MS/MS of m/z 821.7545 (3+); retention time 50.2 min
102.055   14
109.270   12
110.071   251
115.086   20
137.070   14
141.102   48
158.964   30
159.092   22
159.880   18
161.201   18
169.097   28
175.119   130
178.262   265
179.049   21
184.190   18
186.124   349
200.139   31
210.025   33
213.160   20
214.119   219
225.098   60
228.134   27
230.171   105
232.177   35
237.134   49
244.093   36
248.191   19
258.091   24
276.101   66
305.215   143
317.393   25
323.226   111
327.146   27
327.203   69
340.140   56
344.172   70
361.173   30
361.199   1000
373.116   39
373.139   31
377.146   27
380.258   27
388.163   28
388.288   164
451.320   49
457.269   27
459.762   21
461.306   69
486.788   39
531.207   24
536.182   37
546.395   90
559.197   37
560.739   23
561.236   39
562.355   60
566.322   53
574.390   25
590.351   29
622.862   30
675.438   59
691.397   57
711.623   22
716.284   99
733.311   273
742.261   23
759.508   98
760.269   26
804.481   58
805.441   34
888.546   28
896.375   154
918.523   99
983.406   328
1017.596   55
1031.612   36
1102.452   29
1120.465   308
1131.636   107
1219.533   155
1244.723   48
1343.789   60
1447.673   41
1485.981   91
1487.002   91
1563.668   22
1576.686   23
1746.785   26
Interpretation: NVLK(+304.21)EENIVHSYPC(+57.02)DWR (secure, 99%)
PTMs: a TMTpro tag on K4 and carbamidomethylation on C14; Formula: C103[13C]7H168N28[15N]2O32S; Calculated mass: 2462.2337 Da; Error: +3.2 ppm; Share of listed intensity explained: 71%; Source protein: Isoleucine--tRNA ligase, mitochondrial (Iars2, Q8BIJ6); Residues: 452-468
Fragment ions:
361.20,y2
186.12,a2
983.41,y7
1120.47,y8
733.31,y5
110.07,H immonium
214.12,b2
1219.53,y9
896.38,y6
305.22,whole tag
175.12,y1
1131.64,b7
716.28,y5-NH3
759.51,b4
546.40,internal LK(+304.21)
344.17,y2-NH3
327.20,b3
1343.79,b9
562.36,internal K(+304.21)E
225.10,internal HS
675.44,internal LK(+304.21)E
804.48,internal LK(+304.21)EE
691.40,internal K(+304.21)EE
1017.60,b6
566.32,b7++
237.13,internal VH
1244.72,b8
373.12,internal PC(+57.02)D
559.20,internal PC(+57.02)DW
536.18,internal YPC(+57.02)D
244.09,internal EN
805.44,internal K(+304.21)EEN
373.14,internal EEN
200.14,internal NI-CO
622.86,b8++
1102.45,y8-H2O
388.16,internal HSY
888.55,b5
380.26,b4++
228.13,internal NI
258.09,internal PC(+57.02)
560.74,y8++
159.09,W immonium
213.16,internal VL
102.06,E immonium

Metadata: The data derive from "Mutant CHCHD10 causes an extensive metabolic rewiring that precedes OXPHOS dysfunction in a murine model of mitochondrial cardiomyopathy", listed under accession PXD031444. Material from Mus musculus was analysed. Digestion enzyme: trypsin. Which instrument and fragmentation? Orbitrap Fusion Lumos and HCD.